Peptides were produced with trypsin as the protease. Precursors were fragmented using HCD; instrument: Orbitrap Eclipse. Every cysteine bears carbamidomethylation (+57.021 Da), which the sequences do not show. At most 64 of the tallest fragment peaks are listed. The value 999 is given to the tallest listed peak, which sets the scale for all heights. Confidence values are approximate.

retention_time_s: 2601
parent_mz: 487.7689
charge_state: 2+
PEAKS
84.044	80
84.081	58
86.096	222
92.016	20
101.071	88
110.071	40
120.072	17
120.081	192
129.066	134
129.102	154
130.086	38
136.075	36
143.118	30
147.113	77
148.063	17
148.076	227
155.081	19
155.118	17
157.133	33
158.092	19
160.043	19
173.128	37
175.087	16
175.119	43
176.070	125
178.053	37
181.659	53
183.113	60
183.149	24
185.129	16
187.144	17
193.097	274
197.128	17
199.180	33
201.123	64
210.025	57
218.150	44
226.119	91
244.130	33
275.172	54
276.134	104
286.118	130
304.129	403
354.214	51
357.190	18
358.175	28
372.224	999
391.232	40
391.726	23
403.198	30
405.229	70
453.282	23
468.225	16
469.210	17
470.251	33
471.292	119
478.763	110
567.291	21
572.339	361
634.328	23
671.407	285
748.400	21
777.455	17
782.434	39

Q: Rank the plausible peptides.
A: (+27.99)-FQVTVPGAK (0.90)

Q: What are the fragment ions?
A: 147.113 = y1; 218.150 = y2; 275.172 = y3; 372.224 = y4; 471.292 = y5; 572.339 = y6; 671.407 = y7; 176.070 = b1; 304.129 = b2; 403.198 = b3; 129.102 = y1-H2O; 130.086 = y1-NH3; 201.123 = y2-NH3; 354.214 = y4-H2O; 782.434 = y8-NH3; 391.232 = y8-H2O 2+; 391.726 = y8-NH3 2+; 286.118 = b2-H2O; 148.076 = a1; 276.134 = a2; 478.763 = precursor-H2O 2+; 129.066 = internal GA; 155.081 = internal PG; 197.128 = internal VP; 226.119 = internal PGA; 84.044 = immonium Q-NH3; 84.081 = immonium K-NH3; 101.071 = immonium Q; 120.081 = immonium F

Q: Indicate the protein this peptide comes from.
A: AHNAK nucleoprotein (Ahnak, E9Q616), residues 246 to 254.

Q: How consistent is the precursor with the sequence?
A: Taking 487.7689 as the calculated m/z, the error equals 0.0 ppm.